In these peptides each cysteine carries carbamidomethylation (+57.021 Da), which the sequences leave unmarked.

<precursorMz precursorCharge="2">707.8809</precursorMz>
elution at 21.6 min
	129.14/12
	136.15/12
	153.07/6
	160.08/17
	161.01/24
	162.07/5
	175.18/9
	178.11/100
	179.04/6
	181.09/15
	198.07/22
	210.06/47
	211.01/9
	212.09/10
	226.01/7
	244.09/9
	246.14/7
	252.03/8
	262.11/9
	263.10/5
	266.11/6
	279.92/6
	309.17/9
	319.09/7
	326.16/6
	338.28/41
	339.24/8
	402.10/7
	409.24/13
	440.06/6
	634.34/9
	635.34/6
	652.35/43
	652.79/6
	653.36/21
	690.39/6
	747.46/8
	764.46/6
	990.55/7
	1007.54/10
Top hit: unknown
Precursor neutral mass: 1413.747 Da

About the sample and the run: Digestion of the proteins employed trypsin. Fragmentation type: HCD. Fragment tolerance: 0.5 m/z.